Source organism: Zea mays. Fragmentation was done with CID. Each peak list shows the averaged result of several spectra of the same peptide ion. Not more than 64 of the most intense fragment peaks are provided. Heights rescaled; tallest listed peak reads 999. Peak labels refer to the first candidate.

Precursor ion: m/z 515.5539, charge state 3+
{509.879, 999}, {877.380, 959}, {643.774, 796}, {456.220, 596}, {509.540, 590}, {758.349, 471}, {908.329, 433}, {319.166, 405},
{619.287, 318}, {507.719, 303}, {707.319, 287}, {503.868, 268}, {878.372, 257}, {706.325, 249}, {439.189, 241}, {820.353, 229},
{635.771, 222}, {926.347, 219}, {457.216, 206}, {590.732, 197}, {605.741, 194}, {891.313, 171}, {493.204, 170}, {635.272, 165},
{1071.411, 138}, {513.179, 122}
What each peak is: 319.166 -> y3, 456.220 -> y4, 619.287 -> y5, 706.325 -> y6, 820.353 -> y7, 877.380 -> y8, 439.189 -> y8++, 507.719 -> y9++, 643.774 -> y12++, 926.347 -> b9, 635.272 -> y12-NH3++, 513.179 -> b5-H2O, 908.329 -> b9-H2O, 1071.411 -> b10-H2O, 509.540 -> parent-H2O+++, 509.879 -> parent-NH3+++, 457.216 -> y4 M+1, 635.771 -> y12-NH3++ M+1, 878.372 -> y8 M+1
Peptide: EESNAHGNSYHGSR (0.99)
Modified residues: none | Elemental formula: C61H89N23O25 | Matched intensity: 81% | Cleavages seen: 8 of 13